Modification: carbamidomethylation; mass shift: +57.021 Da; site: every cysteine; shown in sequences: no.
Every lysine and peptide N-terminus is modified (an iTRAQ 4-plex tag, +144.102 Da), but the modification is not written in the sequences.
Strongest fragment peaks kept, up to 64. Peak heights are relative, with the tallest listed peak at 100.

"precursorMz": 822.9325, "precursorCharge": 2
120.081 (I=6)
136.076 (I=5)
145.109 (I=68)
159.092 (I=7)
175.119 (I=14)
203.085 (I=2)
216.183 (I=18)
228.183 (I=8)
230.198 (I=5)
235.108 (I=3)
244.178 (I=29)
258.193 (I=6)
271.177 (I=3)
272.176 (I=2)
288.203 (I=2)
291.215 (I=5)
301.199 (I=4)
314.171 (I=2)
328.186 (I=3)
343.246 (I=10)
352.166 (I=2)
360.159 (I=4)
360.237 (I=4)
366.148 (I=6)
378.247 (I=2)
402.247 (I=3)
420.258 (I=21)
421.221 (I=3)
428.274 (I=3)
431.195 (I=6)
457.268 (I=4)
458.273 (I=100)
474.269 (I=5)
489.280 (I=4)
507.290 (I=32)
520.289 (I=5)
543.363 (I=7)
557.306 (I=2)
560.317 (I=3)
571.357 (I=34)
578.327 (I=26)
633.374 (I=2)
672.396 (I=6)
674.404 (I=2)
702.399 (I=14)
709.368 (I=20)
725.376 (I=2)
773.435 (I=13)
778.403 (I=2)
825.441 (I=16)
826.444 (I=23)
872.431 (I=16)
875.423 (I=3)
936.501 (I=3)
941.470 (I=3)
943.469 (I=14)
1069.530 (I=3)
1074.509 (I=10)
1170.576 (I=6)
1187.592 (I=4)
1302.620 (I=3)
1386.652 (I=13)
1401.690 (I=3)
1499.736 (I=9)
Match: VVDLMAYMASKE
Assignment confidence: 99%
PTMs: only the fixed ones
Chemical formula: C67[13C]6H121N15[15N]2O21S2
Error: -0.1 ppm
Share of listed intensity explained: 74%
Backbone bonds with an ion: 10 of 11
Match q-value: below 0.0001
Measured neutral mass: 1643.850 Da
Residues whose order the peaks leave open: K11-E12
Ions assigned:
420.26,y_2
507.29,y_3
578.33,y_4
709.37,y_5
872.43,y_6
943.47,y_7
1074.51,y_8
1187.59,y_9
1302.62,y_10
1401.69,y_11
244.18,b_1
343.25,b_2
458.27,b_3
571.36,b_4
702.40,b_5
773.44,b_6
936.50,b_7
402.25,y_2-18
489.28,y_3-18
560.32,y_4-18
1170.58,y_9-17
216.18,a_1
543.36,a_4
674.40,a_5
203.09,internal MA
235.11,internal AY
328.19,internal VDL
360.16,internal DLM
360.24,internal SK
366.15,internal MAY
431.20,internal DLMA
136.08,immonium Y
145.11,intact tag

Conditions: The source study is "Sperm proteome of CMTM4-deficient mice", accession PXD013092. The specimen is from Mus musculus. Sample details: material: sperm; itraq mix: Cmtm4 knockout and wild type. enzyme=trypsin. Tandem mass spectra were obtained on Q Exactive.